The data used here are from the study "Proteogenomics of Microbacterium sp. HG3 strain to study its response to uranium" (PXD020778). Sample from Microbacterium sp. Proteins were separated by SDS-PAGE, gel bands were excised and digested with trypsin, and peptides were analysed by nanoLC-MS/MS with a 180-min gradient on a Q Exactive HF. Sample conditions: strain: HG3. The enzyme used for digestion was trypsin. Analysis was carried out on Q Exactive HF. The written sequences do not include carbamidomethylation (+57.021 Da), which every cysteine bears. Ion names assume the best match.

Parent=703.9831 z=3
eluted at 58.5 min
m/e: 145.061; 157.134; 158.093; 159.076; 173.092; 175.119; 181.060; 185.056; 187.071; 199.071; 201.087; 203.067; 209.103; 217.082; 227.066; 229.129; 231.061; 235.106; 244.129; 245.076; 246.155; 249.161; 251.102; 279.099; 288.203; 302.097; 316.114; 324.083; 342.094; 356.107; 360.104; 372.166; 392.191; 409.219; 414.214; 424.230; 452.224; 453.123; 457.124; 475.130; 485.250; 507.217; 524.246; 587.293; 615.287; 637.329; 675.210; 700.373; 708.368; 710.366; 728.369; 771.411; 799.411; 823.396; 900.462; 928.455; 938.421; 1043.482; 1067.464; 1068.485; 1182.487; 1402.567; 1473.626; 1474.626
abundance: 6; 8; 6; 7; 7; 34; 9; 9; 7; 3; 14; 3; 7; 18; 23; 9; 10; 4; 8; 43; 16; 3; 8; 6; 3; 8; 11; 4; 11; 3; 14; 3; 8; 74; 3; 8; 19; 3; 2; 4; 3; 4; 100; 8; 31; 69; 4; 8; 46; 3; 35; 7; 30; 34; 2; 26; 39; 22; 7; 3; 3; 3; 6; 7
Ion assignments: 175.119 is y(1), 246.155 is y(2), 409.219 is y(3), 524.246 is y(4), 637.329 is y(5), 708.368 is y(6), 823.396 is y(7), 938.421 is y(8), 1067.464 is y(9), 1182.487 is y(10), 145.061 is b(2), 244.129 is b(3), 452.224 is b(5), 615.287 is b(6), 728.369 is b(7), 799.411 is b(8), 928.455 is b(9), 1043.482 is b(10), 1402.567 is b(13), 158.093 is y(1)-NH3, 229.129 is y(2)-NH3, 392.191 is y(3)-NH3, 507.217 is y(4)-NH3, 710.366 is b(7)-H2O, 424.230 is a(5), 587.293 is a(6), 700.373 is a(7), 771.411 is a(8), 900.462 is a(9), 159.076 is internal DA-CO, 173.092 is internal AE-CO, 187.071 is internal DA, 201.087 is internal AE, 203.067 is internal DD-CO, 209.103 is internal AH, 217.082 is internal ED-CO, 227.066 is internal ED-H2O, 231.061 is internal DD, 235.106 is internal YA, 245.076 is internal ED, 251.102 is internal DY-CO, 279.099 is internal DY, 302.097 is internal DDA, 316.114 is internal AED, 342.094 is internal DED-H2O, 360.104 is internal DED, 372.166 is internal AHY, 414.214 is internal HYL, 475.130 is internal DEDD, 485.250 is internal AHYL
Ranking:
* SGVAHYLAEDEDDAIDYAR	99%
Modified residues: none
Elemental formula: C90H132N24O35
Calculated monoisotopic mass: 2108.9287 Da
Error: -0.6 ppm
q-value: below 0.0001